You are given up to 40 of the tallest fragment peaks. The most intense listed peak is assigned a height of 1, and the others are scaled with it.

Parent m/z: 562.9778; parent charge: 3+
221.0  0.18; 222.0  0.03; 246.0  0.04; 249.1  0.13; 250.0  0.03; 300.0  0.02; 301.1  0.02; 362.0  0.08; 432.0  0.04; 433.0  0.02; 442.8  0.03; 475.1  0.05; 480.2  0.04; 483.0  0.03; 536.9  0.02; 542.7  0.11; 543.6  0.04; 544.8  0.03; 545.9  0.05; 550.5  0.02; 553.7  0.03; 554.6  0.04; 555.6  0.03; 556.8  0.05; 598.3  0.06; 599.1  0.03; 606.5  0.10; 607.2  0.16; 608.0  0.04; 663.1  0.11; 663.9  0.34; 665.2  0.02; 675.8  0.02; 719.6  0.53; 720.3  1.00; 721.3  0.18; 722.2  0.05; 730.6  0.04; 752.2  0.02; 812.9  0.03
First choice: TFLLQSLSSLVHDAR - 0.99
Mods: none
Theoretical neutral mass: 1685.9101 Da
Precursor mass error: +0.9 ppm
Matched intensity: 57%
Backbone bonds with an ion: 6 of 14
Matched peaks: 221.0 [a2], 246.0 [y2], 249.1 [b2], 362.0 [b3], 475.1 [b4], 542.7 [y10(2+)], 607.2 [y11(2+)], 663.1 [y12(2+)], 663.9 [b12(2+)], 720.3 [y13(2+)]

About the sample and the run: Proteins were subjected to digestion with trypsin. Ion dissociation was performed by CID. Low-resolution MS/MS; allow 0.5 m/z on fragment masses.